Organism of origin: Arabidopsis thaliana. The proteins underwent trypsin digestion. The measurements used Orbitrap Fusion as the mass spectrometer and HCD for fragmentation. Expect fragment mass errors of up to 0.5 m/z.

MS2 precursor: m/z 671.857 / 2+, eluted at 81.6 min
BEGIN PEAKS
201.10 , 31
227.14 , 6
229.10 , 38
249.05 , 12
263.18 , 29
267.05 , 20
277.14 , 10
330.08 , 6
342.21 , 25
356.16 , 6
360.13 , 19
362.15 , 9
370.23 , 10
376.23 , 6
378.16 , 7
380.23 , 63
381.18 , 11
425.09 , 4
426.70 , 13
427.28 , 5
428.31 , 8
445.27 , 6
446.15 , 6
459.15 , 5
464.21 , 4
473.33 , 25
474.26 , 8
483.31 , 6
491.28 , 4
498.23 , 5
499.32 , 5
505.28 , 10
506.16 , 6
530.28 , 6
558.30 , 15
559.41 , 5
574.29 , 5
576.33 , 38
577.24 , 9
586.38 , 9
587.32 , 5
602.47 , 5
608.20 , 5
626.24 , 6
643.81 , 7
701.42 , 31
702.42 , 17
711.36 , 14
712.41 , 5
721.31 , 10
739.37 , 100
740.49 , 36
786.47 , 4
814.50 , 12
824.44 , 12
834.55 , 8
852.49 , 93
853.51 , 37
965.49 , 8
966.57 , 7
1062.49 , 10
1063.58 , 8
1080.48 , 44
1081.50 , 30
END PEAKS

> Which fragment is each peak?
ion	m/z
y(2)	263.18
y(3)	378.16
y(4)	491.28
b(2)	267.05
b(3)	380.23
b(5)	576.33
b(6)	739.37
b(6)^2	370.23
b(7)	852.49
b(7)^2	426.70
b(8)	965.49
b(9)	1080.48
y(3)-H2O	360.13
y(5)-H2O	586.38
b(2)-H2O	249.05
b(3)-H2O	362.15
b(4)-H2O	459.15
b(5)-H2O	558.30
b(6)-H2O	721.31
b(7)-H2O	834.55
b(9)-H2O	1062.49
a(6)	711.36
a(7)	824.44
b(3) M+1	381.18
b(5)-H2O M+1	559.41
b(5) M+1	577.24
b(6) M+1	740.49
b(7) M+1	853.51
b(9) M+1	1081.50

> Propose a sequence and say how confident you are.
EHLPVYIIDLM
Match confidence: 0.99